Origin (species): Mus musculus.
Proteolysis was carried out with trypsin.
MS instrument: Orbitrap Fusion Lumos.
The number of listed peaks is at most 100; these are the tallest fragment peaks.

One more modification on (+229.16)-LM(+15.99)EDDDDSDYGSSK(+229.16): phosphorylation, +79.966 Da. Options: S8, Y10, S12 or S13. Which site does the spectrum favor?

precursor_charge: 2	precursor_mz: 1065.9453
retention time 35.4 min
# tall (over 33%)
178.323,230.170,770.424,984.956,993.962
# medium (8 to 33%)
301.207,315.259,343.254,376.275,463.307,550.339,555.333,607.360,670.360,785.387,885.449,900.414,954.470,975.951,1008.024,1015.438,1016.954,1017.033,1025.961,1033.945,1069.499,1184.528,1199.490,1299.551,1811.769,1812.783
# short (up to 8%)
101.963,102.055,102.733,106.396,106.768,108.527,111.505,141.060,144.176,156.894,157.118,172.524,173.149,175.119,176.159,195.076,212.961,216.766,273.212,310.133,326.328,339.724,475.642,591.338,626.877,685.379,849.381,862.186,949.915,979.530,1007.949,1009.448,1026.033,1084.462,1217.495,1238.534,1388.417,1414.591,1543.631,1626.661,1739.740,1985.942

y5+ at 770.424 and y6+ at 885.449: consistent with S8, not with Y10. y4+ at 607.360, y5+ at 770.424 and y6+ at 885.449 can be matched with the modification on S8, but not with it on S12. S8 accounts for y4+ at 607.360, y5+ at 770.424 and y6+ at 885.449, which S13 cannot do. The modification is on S8: (+229.16)-LM(+15.99)EDDDDS(+79.97)DYGSSK(+229.16).

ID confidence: 0.99
Peak labels:
imm(E): 102.055
cleaved tag: 230.170
a1+: 315.259
b1+: 343.254
y1+: 376.275
y2+: 463.307
y3+: 550.339
b3-CH4SO+: 555.333
a3+: 591.338
y4+: 607.360
b4-CH4SO+: 670.360
y5+: 770.424
b5-CH4SO+: 785.387
b5+: 849.381
y6+: 885.449
b6-CH4SO+: 900.414
y7-H3PO4+: 954.470
b7-CH4SO+: 1015.438
precursor-H3PO4++: 1016.954
precursor-CH4SO++: 1033.945
y8-H3PO4+: 1069.499
y9-H3PO4+: 1184.528
y10-H3PO4+: 1299.551
y11-H3PO4+: 1414.591
y12-H3PO4+: 1543.631